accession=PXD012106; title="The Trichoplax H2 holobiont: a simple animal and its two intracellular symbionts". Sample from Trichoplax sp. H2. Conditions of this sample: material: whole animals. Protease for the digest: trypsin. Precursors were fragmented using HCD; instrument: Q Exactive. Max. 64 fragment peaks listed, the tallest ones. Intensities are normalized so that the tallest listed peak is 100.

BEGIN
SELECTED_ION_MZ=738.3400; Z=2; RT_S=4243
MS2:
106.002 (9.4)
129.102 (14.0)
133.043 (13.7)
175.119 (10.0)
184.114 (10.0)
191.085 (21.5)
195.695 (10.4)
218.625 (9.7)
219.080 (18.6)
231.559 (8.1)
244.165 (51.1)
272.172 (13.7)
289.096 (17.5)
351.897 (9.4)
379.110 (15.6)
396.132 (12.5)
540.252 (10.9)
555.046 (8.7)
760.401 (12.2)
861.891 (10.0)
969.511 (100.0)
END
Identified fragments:
m/z 175.119: y1
m/z 272.172: y2
m/z 969.511: y9
m/z 219.080: b2
m/z 379.110: b3
m/z 191.085: a2
m/z 289.096: internal C[+57.0215]Q
m/z 133.043: C(cam) immonium
Best candidate: M[+15.9949]AC[+57.0215]QPTGTNNLPR, 90%
Modified residues: oxidation on M1 and carbamidomethylation on C3
Calculated mass: 1474.6657 Da
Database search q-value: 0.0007
Protein: VWFC domain-containing protein (TRIADDRAFT_64394, B3SCG0)
Position in protein: 90-102
Measured neutral mass: 1474.665 Da